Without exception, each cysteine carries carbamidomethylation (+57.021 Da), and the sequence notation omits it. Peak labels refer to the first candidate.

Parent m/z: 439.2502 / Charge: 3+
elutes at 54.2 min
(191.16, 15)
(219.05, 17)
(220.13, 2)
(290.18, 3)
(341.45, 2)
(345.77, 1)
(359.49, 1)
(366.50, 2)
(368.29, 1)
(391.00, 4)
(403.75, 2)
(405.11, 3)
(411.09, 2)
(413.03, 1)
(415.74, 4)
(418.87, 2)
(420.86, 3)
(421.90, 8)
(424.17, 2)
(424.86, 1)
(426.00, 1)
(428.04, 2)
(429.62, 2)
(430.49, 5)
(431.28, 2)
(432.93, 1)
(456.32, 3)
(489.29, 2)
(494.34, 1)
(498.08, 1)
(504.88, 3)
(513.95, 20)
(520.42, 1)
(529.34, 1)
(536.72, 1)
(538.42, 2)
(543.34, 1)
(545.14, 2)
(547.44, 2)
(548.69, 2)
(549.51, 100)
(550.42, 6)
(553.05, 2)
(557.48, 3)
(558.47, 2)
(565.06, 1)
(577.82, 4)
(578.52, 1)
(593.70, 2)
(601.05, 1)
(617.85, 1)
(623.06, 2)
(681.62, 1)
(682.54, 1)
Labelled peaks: y6²⁺ at 341.45, y7²⁺ at 391.00, y8²⁺ at 456.32, y10²⁺ at 549.51, b2 at 219.05, b3 at 290.18, b4 at 405.11, a2 at 191.16, y9²⁺ or b10-H2O²⁺ at 513.95
Best hit: AFADMVPAIKPR 0.50; else AFADMVPALKPR 0.50
These differ only by I and L, which have the same mass.
Precursor neutral mass: 1314.729 Da

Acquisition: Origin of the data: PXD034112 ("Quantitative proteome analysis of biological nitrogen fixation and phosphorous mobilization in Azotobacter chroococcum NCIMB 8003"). Cells washed in phosphate buffer, sonicated, proteins precipitated with 2D Clean-Up kit, resuspended in urea buffer; label-free LC-MS/MS on Orbitrap Fusion. Sample conditions: organism: Azotobacter chroococcum; strain: NCIMB 8003; material: cells. Protease used: trypsin. Acquired on Orbitrap Fusion with CID. Fragment m/z values are accurate only to about 0.5.